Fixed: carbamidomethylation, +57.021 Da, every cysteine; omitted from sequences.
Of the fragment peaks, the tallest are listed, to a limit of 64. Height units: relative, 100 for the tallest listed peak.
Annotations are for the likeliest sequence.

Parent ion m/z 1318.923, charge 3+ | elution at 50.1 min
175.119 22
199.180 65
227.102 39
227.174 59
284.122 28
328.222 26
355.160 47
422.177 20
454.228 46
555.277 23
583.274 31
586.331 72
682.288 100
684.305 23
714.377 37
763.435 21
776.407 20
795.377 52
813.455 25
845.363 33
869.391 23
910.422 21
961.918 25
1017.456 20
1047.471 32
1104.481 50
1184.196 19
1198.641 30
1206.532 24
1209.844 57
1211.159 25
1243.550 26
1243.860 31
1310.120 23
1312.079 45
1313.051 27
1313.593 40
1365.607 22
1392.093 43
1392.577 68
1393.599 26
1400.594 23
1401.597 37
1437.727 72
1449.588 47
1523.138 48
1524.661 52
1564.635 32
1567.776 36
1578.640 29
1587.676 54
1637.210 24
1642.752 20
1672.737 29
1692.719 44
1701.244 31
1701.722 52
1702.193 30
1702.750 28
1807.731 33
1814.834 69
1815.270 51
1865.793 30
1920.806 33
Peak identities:
  175.119 y1
  199.180 a2
  227.102 PE internal
  227.174 b2
  284.122 y4-H2O++
  328.222 b3
  355.160 PEGA internal
  422.177 y3
  454.228 PEGAV internal
  583.274 PEGAVE internal
  682.288 y5
  763.435 b8-H2O
  795.377 y6
  910.422 y7
  1017.456 y17++
  1047.471 y8
  1104.481 y9
  1209.844 y31+++
  1312.079 y22++
  1392.093 y23++
  1449.588 y24++
  1523.138 y25++
  1564.635 y13
  1578.640 y26-H2O++
  1587.676 y26++
  1637.210 b29++
  1672.737 y28++
  1692.719 y14
  1701.244 y29++
  1807.731 y15
  1920.806 y16
Sequence: LITPEGAVEFDCPDDVYILDQAEEMGHDLPYSCR, probability 0.99
Modified residues: only the fixed ones
Formula: C171H256N42O60S3
Intensity explained: 52%
Bonds covered: 21 of 33
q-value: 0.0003
Residues whose order the peaks leave open: P4-E5, A7-V8, P13-Y17, A22-M25, P30-Y31, S32-C33

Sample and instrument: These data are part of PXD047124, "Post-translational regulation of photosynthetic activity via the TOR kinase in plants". Source species: Nicotiana benthamiana. Proteolysis was carried out with trypsin. Acquired on Q Exactive with HCD.